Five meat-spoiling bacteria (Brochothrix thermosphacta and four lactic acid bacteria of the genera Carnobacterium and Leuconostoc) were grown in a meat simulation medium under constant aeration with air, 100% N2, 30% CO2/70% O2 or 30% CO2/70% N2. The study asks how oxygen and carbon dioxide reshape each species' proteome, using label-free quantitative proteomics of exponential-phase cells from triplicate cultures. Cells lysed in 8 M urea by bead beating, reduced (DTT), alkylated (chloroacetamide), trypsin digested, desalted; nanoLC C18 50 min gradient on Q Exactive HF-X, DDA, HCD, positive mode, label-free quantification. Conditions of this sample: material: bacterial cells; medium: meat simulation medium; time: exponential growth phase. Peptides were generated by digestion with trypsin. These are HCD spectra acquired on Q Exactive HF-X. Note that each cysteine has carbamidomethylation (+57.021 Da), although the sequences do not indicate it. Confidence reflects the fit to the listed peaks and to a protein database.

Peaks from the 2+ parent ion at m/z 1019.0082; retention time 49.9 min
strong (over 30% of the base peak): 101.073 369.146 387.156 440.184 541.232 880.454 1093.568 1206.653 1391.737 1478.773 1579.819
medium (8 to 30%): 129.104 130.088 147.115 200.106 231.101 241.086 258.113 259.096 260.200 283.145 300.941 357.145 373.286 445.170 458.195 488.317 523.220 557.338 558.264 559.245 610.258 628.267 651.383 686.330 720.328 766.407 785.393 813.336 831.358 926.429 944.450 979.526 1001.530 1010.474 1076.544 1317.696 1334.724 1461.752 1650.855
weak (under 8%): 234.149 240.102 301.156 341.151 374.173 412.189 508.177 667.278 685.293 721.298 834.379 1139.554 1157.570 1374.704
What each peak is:
| m/z | ion |
|---|---|
| 147.115 | y1+ +K |
| 260.200 | y2+ +I |
| 373.286 | y3+ +L |
| 488.317 | y4+ +D |
| 651.383 | y5+ +Y |
| 766.407 | y6+ +D |
| 880.454 | y7+ +N |
| 979.526 | y8+ +V |
| 1093.568 | y9+ +N |
| 1206.653 | y10+ +I |
| 1334.724 | y11+ +Q |
| 1391.737 | y12+ +G |
| 1478.773 | y13+ +S |
| 1579.819 | y14+ +T |
| 1650.855 | y15+ +A |
| 259.096 | b2+ +EE |
| 387.156 | b3+ +Q |
| 458.195 | b4+ +A |
| 559.245 | b5+ +T |
| 831.358 | b8+ +SGQ |
| 944.450 | b9+ +I |
| 1157.570 | b11+ +NV |
| 129.104 | y1-H2O+ |
| 130.088 | y1-NH3+ |
| 1076.544 | y9-NH3+ |
| 1317.696 | y11-NH3+ |
| 1374.704 | y12-NH3+ |
| 1461.752 | y13-NH3+ |
| 241.086 | b2-H2O+ |
| 369.146 | b3-H2O+ |
| 440.184 | b4-H2O+ |
| 541.232 | b5-H2O+ |
| 628.267 | b6-H2O+ |
| 685.293 | b7-H2O+ |
| 926.429 | b9-H2O+ |
| 1139.554 | b11-H2O+ |
| 231.101 | a2+ |
| 200.106 | QA internal |
| 240.102 | EQ-H2O internal |
| 258.113 | EQ internal |
| 283.145 | QAT-H2O internal |
| 301.156 | QAT internal |
| 374.173 | TSGQ internal |
| 508.177 | NDYD internal |
| 101.073 | imm Q |
Assignment: EEQATSGQINVNDYDLIK [99%]
Modifications: none | Calculated mass: 2035.9698 Da | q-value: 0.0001 | From protein: Cell division ATP-binding protein FtsE (ftsE, A0A1D2LB10) | Taxon: Brochothrix thermosphacta | Neutral mass: 2036.002 Da | Residues the ladder does not order: none